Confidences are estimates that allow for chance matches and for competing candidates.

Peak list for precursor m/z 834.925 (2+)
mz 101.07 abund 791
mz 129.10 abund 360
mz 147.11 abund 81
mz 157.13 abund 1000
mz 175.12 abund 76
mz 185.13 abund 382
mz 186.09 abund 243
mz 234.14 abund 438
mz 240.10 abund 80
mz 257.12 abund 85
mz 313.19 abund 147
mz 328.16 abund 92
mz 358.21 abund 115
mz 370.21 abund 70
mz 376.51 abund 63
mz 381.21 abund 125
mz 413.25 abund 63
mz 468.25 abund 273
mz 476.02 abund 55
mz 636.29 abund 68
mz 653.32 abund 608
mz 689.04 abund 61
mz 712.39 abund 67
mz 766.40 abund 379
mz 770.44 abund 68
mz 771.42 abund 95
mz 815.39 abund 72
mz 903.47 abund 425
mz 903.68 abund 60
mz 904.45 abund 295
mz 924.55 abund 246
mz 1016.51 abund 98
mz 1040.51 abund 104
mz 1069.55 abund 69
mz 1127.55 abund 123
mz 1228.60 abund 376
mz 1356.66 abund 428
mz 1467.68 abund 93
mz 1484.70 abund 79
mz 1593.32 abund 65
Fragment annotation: 157.13 is a2, 101.07 is immonium Q, 653.32 is y6, 234.14 is y2, 1356.66 is y13, 903.47 is y8, 185.13 is b2, 766.40 is y7, 1228.60 is y11, 129.10 is y1-H2O, 468.25 is y4, 186.09 is internal QG, 313.19 is b3, 381.21 is y3, 1127.55 is y10, 1040.51 is y9, 1016.51 is b10, 1467.68 is y14-NH3, 257.12 is internal QGA, 147.11 is y1, 1484.70 is y14, 370.21 is b4, 636.29 is y6-NH3
Putative IDs:
#1 AIQGATSHHLGQSFSK (secure, 99%)
Protein: proline--tRNA ligase (PCOR1329_LOCUS45645, A0ABN9U7X3) | Location: 35-50 | Precursor neutral mass: 1667.835 Da

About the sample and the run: The biological source of the sample is Prorocentrum donghaiense. Metaproteomic comparison of field-collected cells of the bloom-forming marine dinoflagellate Prorocentrum donghaiense at non-bloom, mid-bloom and late-bloom stages, asking how high biomass growth is sustained under low CO2 and inorganic nutrients. The deposited runs appear to be high-pH fractions of peptide samples. Sample details: material: cells (field phytoplankton); setting: coastal sea, dinoflagellate bloom area; extract: tryptic peptides, high-pH reversed-phase fraction. Digestion protease: trypsin. Spectra from Q Exactive HF, fragmentation method HCD.